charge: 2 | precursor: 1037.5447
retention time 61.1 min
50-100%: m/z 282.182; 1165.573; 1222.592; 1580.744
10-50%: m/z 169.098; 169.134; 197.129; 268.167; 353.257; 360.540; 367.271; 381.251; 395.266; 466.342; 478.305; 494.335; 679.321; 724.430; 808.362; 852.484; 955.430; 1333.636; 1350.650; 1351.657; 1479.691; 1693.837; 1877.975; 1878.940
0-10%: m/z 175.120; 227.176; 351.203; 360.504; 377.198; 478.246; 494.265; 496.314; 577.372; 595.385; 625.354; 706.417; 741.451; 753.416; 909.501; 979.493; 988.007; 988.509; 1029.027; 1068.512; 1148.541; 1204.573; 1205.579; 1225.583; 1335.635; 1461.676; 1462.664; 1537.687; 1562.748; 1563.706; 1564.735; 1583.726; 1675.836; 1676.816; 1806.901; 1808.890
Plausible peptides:
1. VPALLTEQGPLFESNTMAR - 99%
Elemental formula: C91H148N24O29S; Share of listed intensity explained: 89%; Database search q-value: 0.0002; Protein: Glutathione S-transferase domain-containing protein (efa1G, B0G141)
Identified fragments:
- 169.098: PA internal
- 169.134: a2
- 175.120: y1
- 197.129: b2
- 227.176: LL internal
- 268.167: b3
- 282.182: PAL internal
- 353.257: a4
- 377.198: y3
- 381.251: b4
- 395.266: PALL internal
- 466.342: a5
- 478.246: y4
- 494.335: b5
- 496.314: PALLT internal
- 577.372: b6-H2O
- 595.385: b6
- 625.354: PALLTE internal
- 679.321: y6
- 706.417: b7-H2O
- 724.430: b7
- 808.362: y7
- 852.484: b8
- 909.501: b9
- 955.430: y8
- 979.493: y18-NH3++
- 988.007: y18++
- 988.509: y18++ iso1
- 1029.027: prec-NH3++
- 1068.512: y9
- 1148.541: y10-NH3
- 1165.573: y10
- 1204.573: y11-H2O
- 1205.579: y11-NH3
- 1222.592: y11
- 1333.636: y12-NH3
- 1350.650: y12
- 1351.657: y12 iso1
- 1461.676: y13-H2O
- 1462.664: y13-NH3
- 1479.691: y13
- 1562.748: y14-H2O
- 1563.706: y14-NH3
- 1580.744: y14
- 1676.816: y15-NH3
- 1693.837: y15
- 1806.901: y16

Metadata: Source species: Dictyostelium discoideum. The protease used was trypsin. Peptides were fragmented with HCD and the spectra were recorded on Q Exactive.